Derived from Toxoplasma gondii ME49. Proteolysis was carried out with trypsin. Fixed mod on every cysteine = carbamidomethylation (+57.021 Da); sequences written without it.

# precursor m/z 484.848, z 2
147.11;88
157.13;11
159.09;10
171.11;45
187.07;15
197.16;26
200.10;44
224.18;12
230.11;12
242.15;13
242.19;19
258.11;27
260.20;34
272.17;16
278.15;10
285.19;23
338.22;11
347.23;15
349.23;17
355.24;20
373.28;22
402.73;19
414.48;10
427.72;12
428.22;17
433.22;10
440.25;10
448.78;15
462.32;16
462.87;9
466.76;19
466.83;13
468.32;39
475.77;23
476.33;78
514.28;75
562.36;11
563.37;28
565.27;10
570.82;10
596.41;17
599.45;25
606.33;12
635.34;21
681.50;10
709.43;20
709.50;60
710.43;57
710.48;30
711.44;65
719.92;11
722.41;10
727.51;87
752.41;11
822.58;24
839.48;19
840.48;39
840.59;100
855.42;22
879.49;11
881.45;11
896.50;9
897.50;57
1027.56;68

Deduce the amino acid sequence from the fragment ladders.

Converting the precursor at m/z 484.848 (2+) to neutral mass gives 967.681 Da.

The y ions, taken from the C-terminus, build up from water plus a proton (19.018):
y1 147.11: +128.09 = K
y2 260.20: +113.09 = L/I
y3 373.28: +113.08 = L/I
y5 599.45: +226.17 = a mass that would fit L/I + L/I
y6 727.51: +128.06 = Q
y7 840.59: +113.08 = L/I
Whole peptide (MH+) minus the last y ion: 128.10 = K

The b series goes from the N-terminus, and its starting value is a proton (1.007):
b2 242.19: +241.18 = tentatively K + L/I, order unknown
b 596.41: +354.22 = an unassigned stretch
b 709.50: +113.09 = L/I
b 822.58: +113.08 = L/I
From the last b ion to the whole peptide (MH+, less water): 128.10 = K

From these steps alone: KLQ<gap 226.17>LLK. Read L as L or I.

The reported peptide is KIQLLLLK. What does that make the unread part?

The gap of 226.17 is LL, calculated 226.168.
The whole peptide comes to 967.679 Da, against 967.681 measured.

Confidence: 0.99
Explained peaks: 147.11 y1 | 224.18 b2-H2O | 242.19 b2 | 260.20 y2 | 355.24 IQL internal | 373.28 y3 | 468.32 IQLL internal | 476.33 parent-NH3++ | 596.41 b5 | 599.45 y5 | 681.50 a6 | 709.50 b6 | 710.48 y6-NH3 | 727.51 y6 | 822.58 b7 | 840.59 y7